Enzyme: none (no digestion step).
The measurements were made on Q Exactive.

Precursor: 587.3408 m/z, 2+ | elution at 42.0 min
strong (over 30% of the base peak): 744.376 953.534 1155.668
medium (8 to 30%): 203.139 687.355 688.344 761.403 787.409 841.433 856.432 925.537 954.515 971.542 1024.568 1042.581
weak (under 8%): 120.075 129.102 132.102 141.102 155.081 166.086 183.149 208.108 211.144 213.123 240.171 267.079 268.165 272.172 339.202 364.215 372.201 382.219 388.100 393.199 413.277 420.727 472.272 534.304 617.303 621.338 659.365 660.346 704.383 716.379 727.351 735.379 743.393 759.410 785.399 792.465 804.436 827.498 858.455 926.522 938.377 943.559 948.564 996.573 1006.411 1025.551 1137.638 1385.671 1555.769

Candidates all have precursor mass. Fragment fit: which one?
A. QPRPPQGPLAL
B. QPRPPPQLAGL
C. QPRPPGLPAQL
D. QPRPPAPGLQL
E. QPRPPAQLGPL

Answer: A
b and y ion matches: 11 for A, 5 for B, 5 for C, 5 for D and 5 for E.

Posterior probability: 0.99
Explained peaks: 132.102 is y1, 203.139 is y2, 413.277 is y4, 792.465 is y8, 948.564 is y9, 382.219 is b3, 704.383 is b6, 761.403 is b7, 858.455 is b8, 971.542 is b9, 1042.581 is b10, 208.108 is b2-H2O, 364.215 is b3-H2O, 687.355 is b6-NH3, 743.393 is b7-H2O, 744.376 is b7-NH3, 372.201 is b7-H2O++, 841.433 is b8-NH3, 420.727 is b8-H2O++, 953.534 is b9-H2O, 954.515 is b9-NH3, 1024.568 is b10-H2O, 1025.551 is b10-NH3, 155.081 is int. GP, 183.149 is int. PL-CO, 211.144 is int. PL, 268.165 is int. GPL, 339.202 is int. GPLA